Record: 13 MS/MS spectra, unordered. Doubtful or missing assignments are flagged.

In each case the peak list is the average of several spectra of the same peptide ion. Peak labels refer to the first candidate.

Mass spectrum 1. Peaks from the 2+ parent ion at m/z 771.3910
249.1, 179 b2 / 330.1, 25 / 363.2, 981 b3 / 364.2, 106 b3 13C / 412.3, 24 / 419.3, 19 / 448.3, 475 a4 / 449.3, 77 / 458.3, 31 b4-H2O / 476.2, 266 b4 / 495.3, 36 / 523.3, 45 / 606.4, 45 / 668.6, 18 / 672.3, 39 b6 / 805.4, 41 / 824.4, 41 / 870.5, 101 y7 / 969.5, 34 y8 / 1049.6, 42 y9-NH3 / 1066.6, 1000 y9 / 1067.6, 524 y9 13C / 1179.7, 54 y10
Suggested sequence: Q[Gln->pyro-Glu]HNIPVYYTAQPK
How sure: 0.90
Next best: n/a
Backbone bonds with an ion: 5 of 12
From protein: Enterobactin synthase component B (entB, P0ADI4)

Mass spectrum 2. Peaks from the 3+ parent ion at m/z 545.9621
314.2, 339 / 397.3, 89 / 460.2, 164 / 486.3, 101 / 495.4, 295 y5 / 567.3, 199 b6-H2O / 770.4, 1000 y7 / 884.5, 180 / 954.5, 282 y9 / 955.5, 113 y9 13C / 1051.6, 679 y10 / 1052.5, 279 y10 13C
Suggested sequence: GTVVDIPALC[Carbamidomethyl]DAL[Label:13C(6)]ASK
How sure: 0.90
Next best: n/a
Backbone bonds with an ion: 4 of 15
From protein: D-3-phosphoglycerate dehydrogenase (serA, P0A9T0)

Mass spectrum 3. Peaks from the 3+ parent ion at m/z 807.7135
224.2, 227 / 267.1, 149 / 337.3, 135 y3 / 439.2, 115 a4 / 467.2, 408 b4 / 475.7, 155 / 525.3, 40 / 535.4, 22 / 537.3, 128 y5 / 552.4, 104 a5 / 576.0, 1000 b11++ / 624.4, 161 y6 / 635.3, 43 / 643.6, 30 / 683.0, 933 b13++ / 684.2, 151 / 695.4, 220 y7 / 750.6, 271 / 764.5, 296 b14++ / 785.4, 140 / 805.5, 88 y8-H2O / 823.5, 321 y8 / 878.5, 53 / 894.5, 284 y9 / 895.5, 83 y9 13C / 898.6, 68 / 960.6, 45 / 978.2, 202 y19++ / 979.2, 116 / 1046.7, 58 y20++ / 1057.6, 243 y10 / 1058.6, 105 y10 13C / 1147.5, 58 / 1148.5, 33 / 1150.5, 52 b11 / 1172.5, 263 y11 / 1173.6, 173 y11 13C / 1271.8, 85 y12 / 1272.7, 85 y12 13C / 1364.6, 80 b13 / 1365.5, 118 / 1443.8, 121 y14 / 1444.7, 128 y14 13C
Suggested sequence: AEEHISSSHGDVDYAQASAEL[Label:13C(6)]AK
How sure: 0.99
Next best: n/a
Backbone bonds with an ion: 12 of 22
From protein: ATP synthase epsilon chain (atpC, P0A6E6)

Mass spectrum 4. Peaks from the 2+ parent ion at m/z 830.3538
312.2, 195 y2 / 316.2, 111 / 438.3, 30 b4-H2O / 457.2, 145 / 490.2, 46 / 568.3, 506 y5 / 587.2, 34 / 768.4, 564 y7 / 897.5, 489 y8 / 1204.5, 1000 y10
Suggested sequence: E[Glu->pyro-Glu]MNVFC[Carbamidomethyl]EAEGQAHR
How sure: 0.90
Next best: n/a
Backbone bonds with an ion: 5 of 13
From protein: Glutamate synthase [NADPH] large chain (gltB, P09831)

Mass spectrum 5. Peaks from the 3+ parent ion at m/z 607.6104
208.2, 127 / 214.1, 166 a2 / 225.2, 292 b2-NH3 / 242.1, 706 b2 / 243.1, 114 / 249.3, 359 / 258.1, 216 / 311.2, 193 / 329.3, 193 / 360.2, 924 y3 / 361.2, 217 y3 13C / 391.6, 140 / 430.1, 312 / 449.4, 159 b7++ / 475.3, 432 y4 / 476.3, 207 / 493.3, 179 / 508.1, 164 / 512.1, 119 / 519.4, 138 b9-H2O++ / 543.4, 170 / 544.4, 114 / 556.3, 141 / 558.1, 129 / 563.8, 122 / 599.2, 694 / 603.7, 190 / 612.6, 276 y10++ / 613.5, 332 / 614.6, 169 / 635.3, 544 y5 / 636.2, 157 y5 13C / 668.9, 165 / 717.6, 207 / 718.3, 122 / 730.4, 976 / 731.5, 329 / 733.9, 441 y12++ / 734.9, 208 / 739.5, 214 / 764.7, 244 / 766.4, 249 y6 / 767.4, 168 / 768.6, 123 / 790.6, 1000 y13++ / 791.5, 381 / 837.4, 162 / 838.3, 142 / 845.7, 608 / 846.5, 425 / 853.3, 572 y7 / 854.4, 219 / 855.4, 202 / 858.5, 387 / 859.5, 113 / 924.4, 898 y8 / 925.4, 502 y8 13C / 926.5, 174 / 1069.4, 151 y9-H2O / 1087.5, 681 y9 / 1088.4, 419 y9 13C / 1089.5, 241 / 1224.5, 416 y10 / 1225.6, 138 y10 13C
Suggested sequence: LQINQHYASMC[Carbamidomethyl]N[Deamidated]NAR
How sure: 0.90
Next best: LQINQHYASMC[Carbamidomethyl]NN[Deamidated]AR, 0.10
Backbone bonds with an ion: 10 of 14
From protein: RNA polymerase sigma-54 factor (rpoN, P24255)

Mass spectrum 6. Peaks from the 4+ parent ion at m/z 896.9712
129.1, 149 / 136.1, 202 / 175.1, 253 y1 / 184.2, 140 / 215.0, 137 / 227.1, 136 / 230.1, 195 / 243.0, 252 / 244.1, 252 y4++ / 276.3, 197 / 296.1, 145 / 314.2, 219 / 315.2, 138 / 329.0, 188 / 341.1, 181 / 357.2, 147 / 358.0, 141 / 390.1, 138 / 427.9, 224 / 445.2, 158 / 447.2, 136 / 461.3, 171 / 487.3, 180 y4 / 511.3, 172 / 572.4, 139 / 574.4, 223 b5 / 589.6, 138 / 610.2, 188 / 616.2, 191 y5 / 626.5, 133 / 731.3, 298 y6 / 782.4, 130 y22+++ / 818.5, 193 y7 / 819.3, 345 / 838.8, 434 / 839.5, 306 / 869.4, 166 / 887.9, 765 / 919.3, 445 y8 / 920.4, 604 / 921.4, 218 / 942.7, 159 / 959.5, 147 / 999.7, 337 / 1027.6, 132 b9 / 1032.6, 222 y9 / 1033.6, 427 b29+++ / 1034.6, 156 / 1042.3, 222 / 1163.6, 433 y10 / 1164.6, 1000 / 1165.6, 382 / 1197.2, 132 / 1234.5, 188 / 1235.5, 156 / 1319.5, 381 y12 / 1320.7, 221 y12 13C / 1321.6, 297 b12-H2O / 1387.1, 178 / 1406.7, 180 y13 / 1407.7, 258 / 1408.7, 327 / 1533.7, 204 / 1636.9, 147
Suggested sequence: PTFIDEVKPVNVEAVRELAASGVMLTSDENVVR
How sure: 0.90
Next best: n/a
Backbone bonds with an ion: 13 of 32
From protein: Modulator of FtsH protease HflK (hflK, P0ABC7)

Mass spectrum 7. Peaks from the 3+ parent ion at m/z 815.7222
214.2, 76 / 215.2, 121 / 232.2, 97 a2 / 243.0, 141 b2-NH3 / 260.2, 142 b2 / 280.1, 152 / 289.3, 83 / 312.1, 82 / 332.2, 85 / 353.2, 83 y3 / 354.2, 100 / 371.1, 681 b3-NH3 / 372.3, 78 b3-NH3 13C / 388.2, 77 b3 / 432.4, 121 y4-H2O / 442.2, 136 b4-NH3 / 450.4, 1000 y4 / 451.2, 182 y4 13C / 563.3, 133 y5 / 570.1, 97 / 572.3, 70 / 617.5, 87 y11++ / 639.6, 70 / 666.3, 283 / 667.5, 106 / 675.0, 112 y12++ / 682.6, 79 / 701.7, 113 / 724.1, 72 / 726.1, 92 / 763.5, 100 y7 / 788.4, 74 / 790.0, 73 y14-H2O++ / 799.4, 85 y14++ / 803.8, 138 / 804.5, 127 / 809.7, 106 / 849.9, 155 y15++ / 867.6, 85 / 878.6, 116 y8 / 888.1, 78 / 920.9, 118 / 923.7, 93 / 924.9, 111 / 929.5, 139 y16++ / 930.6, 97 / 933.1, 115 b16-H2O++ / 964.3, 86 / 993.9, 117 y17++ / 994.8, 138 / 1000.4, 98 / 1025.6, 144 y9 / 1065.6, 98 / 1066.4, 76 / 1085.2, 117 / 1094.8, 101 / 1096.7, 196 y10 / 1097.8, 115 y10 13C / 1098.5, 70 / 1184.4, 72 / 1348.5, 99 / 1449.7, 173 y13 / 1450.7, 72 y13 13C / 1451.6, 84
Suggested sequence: QMQAEC[Carbamidomethyl]TFTN[Deamidated]HAFDSLIPSL[Label:13C(6)]K
How sure: 0.99
Next best: n/a
Backbone bonds with an ion: 16 of 20
From protein: ABC transporter arginine-binding protein 1 (artJ, P30860)

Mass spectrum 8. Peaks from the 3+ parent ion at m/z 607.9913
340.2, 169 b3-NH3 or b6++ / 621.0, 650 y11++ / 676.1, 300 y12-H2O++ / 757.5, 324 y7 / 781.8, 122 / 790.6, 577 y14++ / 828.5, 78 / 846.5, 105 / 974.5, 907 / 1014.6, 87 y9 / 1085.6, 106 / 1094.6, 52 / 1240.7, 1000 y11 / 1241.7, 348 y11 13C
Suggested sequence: IENPQPEEKPLGETLK
How sure: 0.90
Next best: n/a
Backbone bonds with an ion: 4 of 15

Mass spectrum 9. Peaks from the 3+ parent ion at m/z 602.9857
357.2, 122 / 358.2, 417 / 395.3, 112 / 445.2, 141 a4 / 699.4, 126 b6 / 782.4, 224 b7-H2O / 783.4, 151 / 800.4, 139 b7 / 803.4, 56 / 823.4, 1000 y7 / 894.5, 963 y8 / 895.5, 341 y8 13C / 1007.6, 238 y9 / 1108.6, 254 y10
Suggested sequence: DLDEIITIAGQEL[Label:13C(6)]NEK
How sure: 0.90
Next best: n/a
Backbone bonds with an ion: 4 of 15
From protein: Pantothenate synthetase (panC, P31663)

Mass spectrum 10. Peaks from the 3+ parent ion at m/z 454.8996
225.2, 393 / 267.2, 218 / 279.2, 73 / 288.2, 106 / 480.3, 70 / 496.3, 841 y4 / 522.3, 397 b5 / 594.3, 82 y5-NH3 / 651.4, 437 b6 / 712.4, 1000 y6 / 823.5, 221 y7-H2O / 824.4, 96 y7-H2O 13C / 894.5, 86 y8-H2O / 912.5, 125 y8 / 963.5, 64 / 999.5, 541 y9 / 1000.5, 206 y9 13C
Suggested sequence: ILHSAETDDDL[Label:13C(6)]K
How sure: 0.90
Next best: n/a
Backbone bonds with an ion: 5 of 11
From protein: Glutamate synthase [NADPH] large chain (gltB, P09831)

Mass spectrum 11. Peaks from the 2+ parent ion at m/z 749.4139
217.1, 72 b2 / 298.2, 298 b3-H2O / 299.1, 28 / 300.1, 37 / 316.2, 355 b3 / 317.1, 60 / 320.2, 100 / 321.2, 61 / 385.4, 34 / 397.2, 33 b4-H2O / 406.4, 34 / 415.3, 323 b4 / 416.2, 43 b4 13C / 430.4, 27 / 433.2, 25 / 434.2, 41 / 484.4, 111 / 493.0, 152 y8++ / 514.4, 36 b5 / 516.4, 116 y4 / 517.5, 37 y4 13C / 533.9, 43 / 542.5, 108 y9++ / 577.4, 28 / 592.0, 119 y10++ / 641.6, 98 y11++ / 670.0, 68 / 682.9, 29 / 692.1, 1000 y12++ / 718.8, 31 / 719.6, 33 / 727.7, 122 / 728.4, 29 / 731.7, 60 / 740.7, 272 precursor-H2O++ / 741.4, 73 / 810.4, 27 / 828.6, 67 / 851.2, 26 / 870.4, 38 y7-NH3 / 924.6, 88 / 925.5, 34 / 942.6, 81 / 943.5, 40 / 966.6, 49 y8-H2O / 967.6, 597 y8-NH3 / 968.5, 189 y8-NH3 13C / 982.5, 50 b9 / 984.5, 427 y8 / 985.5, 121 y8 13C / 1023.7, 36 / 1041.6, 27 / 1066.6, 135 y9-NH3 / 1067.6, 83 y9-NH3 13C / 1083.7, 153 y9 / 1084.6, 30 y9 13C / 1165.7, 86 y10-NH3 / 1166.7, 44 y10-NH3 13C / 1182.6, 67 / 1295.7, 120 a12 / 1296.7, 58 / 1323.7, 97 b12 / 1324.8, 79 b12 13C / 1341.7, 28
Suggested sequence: DTVVVPTNRPMIR
How sure: 0.99
Next best: n/a
Backbone bonds with an ion: 7 of 12
From protein: Protein translocase subunit SecA (secA, P10408)

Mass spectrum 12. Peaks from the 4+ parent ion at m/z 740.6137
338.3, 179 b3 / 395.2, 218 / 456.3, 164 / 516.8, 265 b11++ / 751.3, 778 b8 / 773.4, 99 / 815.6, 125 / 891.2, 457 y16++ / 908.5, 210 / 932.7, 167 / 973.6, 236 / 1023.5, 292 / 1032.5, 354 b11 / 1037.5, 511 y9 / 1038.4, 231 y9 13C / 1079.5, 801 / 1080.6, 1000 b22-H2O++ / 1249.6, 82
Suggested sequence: HLSPDGSGPALFSLANMVKPGTFDPEM[Oxidation]K
How sure: 0.55
Next best: HLSPDGSGPALFSLANM[Oxidation]VKPGTFDPEMK, 0.05

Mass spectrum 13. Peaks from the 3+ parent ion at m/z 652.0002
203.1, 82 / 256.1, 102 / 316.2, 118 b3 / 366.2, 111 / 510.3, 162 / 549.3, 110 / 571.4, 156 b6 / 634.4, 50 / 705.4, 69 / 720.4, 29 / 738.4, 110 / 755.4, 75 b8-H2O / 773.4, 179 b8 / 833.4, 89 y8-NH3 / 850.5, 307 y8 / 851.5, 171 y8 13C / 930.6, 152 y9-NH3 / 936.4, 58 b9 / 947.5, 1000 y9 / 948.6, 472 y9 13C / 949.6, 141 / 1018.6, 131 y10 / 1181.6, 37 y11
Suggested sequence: LN[Deamidated]SAAISDYAPNGL[Label:13C(6)]QVEGK
How sure: 0.90
Next best: n/a
Backbone bonds with an ion: 6 of 18
From protein: GTP cyclohydrolase 1 type 2 homolog (ybgI, P0AFP6)

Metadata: In terms of species, the sample is from Escherichia coli. The fragmentation method was HCD. Low-resolution MS/MS; allow 0.5 m/z on fragment masses.